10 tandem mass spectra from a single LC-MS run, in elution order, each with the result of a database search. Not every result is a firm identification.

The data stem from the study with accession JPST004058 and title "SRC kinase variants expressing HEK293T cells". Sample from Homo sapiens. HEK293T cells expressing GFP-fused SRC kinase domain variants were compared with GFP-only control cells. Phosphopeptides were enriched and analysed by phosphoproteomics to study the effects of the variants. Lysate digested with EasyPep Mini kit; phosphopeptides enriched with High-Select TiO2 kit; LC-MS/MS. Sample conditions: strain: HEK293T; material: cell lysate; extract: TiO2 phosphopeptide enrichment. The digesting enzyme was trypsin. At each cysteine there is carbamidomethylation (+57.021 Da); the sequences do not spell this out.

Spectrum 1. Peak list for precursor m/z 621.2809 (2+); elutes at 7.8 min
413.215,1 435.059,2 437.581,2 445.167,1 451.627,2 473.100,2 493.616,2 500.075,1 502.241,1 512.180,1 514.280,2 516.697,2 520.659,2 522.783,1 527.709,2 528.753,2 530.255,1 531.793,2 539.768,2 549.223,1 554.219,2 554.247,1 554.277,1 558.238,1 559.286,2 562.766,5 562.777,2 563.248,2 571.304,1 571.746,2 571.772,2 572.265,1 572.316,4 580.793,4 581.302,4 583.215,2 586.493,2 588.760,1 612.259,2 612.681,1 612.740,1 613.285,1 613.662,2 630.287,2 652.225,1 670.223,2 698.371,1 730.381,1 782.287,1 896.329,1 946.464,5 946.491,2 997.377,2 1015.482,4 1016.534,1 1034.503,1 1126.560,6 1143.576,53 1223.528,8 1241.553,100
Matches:
* KS(ph)SEASPTAQR [90%]
Matched intensity: 44% | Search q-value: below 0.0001 | Measured neutral mass: 1240.547 Da | Stretches of unproven order: K1-S2, S3-E4, P7-R11
Peak labels: 512.180 -> b4; 572.265 -> b6-H3PO4; 572.316 -> y5; 583.215 -> b5; 730.381 -> y7; 946.464 -> y9; 1015.482 -> y10-H3PO4; 1241.553 -> precursor

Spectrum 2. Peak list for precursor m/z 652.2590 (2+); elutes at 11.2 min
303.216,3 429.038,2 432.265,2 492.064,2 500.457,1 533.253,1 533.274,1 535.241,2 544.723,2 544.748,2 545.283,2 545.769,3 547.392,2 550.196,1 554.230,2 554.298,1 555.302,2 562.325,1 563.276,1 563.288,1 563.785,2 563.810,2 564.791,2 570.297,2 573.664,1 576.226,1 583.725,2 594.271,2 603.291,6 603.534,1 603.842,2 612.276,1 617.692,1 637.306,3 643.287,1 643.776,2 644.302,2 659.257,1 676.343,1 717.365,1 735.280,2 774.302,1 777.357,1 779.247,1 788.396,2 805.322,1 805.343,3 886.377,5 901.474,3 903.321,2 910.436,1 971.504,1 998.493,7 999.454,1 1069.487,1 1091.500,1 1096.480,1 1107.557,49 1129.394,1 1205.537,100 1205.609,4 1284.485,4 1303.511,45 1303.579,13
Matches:
* HS(ph)LAST(ph)DEKR [70%]
* HS(ph)LAS(ph)TDEKR [20%]
Measured neutral mass: 1302.503 Da
Peak labels for the leading candidate: 303.216 -> y2; 432.265 -> y3; 576.226 -> b5; 583.725 -> y9^2; 659.257 -> b6-H3PO4; 717.365 -> y6-H3PO4; 774.302 -> b7-H3PO4; 788.396 -> y7-H3PO4; 886.377 -> y7; 901.474 -> y8-H3PO4; 903.321 -> b8-H3PO4; 999.454 -> y8; 1129.394 -> b9; 1303.511 -> precursor

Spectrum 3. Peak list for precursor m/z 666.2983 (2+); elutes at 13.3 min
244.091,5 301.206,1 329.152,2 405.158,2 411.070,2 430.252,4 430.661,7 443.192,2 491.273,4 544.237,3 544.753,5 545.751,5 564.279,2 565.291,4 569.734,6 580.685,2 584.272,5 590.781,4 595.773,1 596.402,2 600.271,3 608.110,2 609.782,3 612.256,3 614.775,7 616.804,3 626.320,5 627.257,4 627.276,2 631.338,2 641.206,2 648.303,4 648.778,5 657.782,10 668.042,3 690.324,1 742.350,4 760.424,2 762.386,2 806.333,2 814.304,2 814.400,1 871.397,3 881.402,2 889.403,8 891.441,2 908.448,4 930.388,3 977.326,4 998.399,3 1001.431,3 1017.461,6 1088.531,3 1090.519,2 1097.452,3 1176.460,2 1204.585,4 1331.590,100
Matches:
* NEAQEEIY(ph)KK [90%]
Matched intensity: 49% | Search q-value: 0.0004 | Measured neutral mass: 1330.582 Da | Stretches of unproven order: N1-E2, E5-K10
Peak labels: 244.091 -> b2; 544.753 -> y8^2; 600.271 -> y9-H2O^2; 657.782 -> precursor-NH3^2; 742.350 -> y5-H2O; 871.397 -> y6-H2O; 889.403 -> y6; 1017.461 -> y7; 1331.590 -> precursor

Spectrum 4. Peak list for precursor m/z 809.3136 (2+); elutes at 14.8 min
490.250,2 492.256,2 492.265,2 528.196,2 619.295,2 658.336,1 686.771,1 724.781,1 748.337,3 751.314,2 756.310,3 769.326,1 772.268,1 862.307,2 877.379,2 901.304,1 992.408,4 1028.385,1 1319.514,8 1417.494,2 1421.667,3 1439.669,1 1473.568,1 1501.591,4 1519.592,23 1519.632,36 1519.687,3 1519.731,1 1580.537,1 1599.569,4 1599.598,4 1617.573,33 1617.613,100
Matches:
* SGSY(ph)SGRSPS(ph)PYGR [25%]
* SGS(ph)YSGRSPS(ph)PYGR [10%]
* SGSYSGRS(ph)PS(ph)PYGR [10%]
* S(ph)GSYSGRSPS(ph)PYGR [10%]
Measured neutral mass: 1616.613 Da
Peak labels for the leading candidate: 492.256 -> y4; 658.336 -> y6-H3PO4; 756.310 -> y6; 862.307 -> b8; 1028.385 -> b10-H3PO4; 1473.568 -> y12; 1617.613 -> precursor

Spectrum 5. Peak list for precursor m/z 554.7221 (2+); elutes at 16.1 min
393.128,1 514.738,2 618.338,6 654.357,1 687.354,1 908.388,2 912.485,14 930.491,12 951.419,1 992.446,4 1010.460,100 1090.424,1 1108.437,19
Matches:
* S(ph)RS(ph)PQAFR [90%]
Matched intensity: 17% | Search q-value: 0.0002 | Measured neutral mass: 1107.430 Da | Stretches of unproven order: S1-S3, P4-R8
Peak labels: 393.128 -> b3-H3PO4; 618.338 -> y5; 687.354 -> y6-H3PO4; 1108.437 -> precursor

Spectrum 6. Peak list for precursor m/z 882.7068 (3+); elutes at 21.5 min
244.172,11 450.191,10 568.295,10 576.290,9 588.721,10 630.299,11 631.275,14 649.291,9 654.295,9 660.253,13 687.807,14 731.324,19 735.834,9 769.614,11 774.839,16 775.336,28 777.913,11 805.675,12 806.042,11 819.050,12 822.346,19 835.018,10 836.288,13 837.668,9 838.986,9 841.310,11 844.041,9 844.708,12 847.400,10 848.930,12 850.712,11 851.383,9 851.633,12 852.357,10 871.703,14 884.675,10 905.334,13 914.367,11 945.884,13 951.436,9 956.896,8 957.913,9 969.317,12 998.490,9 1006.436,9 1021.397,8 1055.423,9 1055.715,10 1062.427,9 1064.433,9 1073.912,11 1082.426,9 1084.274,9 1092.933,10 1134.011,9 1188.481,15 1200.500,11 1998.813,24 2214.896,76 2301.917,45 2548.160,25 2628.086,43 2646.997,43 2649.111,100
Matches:
* GSSLSSESS(ph)PVSSPATNHSS(ph)PASTPK [35%]
* GSSLSSES(ph)SPVSSPATNHSS(ph)PASTPK [10%]
* GSSLSSESS(ph)PVSSPATNHS(ph)SPASTPK [10%]
Measured neutral mass: 2645.099 Da
Peak labels for the leading candidate: 687.807 -> y13^2; 731.324 -> y14^2; 774.839 -> y15^2; 775.336 -> y15^2 isotope; 805.675 -> y23^3; 1055.423 -> y20-H2O^2; 1064.433 -> y20^2; 1188.481 -> y11-H2O; 1998.813 -> y19; 2214.896 -> b22; 2301.917 -> b23

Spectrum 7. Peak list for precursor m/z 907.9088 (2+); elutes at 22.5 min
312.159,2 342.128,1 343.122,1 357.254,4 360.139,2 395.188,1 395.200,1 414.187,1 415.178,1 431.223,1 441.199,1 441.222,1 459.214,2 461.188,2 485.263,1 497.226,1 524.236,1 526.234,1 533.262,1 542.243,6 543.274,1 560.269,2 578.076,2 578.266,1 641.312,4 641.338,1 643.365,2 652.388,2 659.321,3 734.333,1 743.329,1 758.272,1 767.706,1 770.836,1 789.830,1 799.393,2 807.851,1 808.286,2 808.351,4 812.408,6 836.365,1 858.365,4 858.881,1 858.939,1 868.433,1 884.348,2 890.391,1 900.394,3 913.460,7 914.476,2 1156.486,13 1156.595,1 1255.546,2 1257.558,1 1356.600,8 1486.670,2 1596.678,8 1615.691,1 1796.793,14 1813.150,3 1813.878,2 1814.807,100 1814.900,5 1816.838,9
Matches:
* VTEETVY(ph)TCTGHPLK [99%]
Matched intensity: 67% | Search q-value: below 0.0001 | Measured neutral mass: 1813.803 Da | Stretches of unproven order: T10-H12, P13-K15
Peak labels: 312.159 -> b3-H2O; 342.128 -> int(TEE-H2O); 357.254 -> y3; 360.139 -> int(TEE); 441.199 -> b4-H2O; 459.214 -> b4; 461.188 -> int(TEET); 542.243 -> b5-H2O; 641.312 -> b6-H2O; 652.388 -> y6; 659.321 -> b6; 734.333 -> y12-H2O^2; 743.329 -> y12^2; 807.851 -> y13^2; 812.408 -> y7; 858.365 -> y14^2; 884.348 -> b7-H2O; 913.460 -> y8; 1156.486 -> y9; 1255.546 -> y10; 1356.600 -> y11; 1596.678 -> y13-H2O; 1814.807 -> precursor

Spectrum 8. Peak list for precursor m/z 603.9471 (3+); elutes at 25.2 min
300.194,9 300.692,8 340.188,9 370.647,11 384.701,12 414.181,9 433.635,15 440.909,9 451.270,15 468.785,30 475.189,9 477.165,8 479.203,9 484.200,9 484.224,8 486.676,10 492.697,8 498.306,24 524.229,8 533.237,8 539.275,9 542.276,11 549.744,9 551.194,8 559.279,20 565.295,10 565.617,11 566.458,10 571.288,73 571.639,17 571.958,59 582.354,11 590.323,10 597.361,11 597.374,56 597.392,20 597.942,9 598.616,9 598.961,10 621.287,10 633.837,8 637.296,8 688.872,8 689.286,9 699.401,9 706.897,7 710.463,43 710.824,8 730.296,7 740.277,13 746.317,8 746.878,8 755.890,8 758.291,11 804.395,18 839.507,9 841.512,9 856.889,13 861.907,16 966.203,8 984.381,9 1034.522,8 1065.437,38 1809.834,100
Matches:
* SDDSKSSS(ph)PELVTHLK [55%]
* SDDSKS(ph)SSPELVTHLK [25%]
* SDDSKSS(ph)SPELVTHLK [15%]
Measured neutral mass: 1808.819 Da
Peak labels for the leading candidate: 340.188 -> int(PEL); 451.270 -> int(LVTH); 468.785 -> y8^2; 477.165 -> b9-H2O^2; 498.306 -> y4; 571.288 -> precursor-H3PO4^3; 590.323 -> y11-H3PO4^2; 597.374 -> y5; 597.942 -> precursor-H2O^3; 689.286 -> b7-H2O; 710.463 -> y6; 746.878 -> y13^2; 804.395 -> y14^2; 839.507 -> y7; 861.907 -> y15^2; 1809.834 -> precursor

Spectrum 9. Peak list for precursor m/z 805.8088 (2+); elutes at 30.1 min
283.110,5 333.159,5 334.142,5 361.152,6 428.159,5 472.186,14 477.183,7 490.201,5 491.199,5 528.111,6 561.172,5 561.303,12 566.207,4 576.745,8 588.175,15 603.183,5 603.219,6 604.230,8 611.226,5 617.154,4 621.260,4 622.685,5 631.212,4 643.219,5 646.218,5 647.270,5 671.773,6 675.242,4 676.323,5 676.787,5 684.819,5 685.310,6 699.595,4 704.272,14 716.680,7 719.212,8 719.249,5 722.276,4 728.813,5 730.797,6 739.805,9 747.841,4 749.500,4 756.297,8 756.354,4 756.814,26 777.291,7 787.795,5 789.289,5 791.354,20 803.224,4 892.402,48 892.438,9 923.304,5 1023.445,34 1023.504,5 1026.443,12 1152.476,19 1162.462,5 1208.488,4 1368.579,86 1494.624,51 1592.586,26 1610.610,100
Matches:
* GSS(ph)FEMTDDDSAIR [60%]
* GS(ph)SFEMTDDDSAIR [40%]
Measured neutral mass: 1609.603 Da
Peak labels for the leading candidate: 361.152 -> b4-H3PO4; 490.201 -> b5-H3PO4; 561.303 -> y5; 576.745 -> y10^2; 588.175 -> b5; 676.323 -> y6; 719.212 -> b6; 722.276 -> b7-H3PO4; 756.814 -> precursor-H3PO4^2; 777.291 -> y13^2; 791.354 -> y7; 892.402 -> y8; 1023.445 -> y9; 1152.476 -> y10; 1368.579 -> y12-H3PO4; 1610.610 -> precursor

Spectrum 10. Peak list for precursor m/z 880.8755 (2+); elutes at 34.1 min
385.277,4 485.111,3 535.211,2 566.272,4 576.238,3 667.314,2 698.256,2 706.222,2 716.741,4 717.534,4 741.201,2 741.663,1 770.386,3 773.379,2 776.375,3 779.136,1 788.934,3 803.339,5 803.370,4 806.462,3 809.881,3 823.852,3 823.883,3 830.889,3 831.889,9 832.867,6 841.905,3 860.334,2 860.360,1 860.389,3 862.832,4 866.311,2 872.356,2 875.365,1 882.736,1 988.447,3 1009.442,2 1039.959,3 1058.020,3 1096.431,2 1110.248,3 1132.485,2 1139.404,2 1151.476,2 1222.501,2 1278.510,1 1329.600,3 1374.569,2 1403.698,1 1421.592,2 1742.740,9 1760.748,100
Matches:
* DCRS(ph)PGLLDTT(ph)PIR [85%]
* DCRS(ph)PGLLDT(ph)TPIR [5%]
Matched intensity: 50% | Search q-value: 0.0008 | Measured neutral mass: 1759.736 Da | Stretches of unproven order: D1-R3, S4-L7, L8-D9, T11-R14
Peak labels for the leading candidate: 566.272 -> y4; 667.314 -> y5; 831.889 -> precursor-H3PO4^2; 866.311 -> b7; 872.356 -> precursor-NH3^2; 1278.510 -> b11-H3PO4; 1329.600 -> y11; 1760.748 -> precursor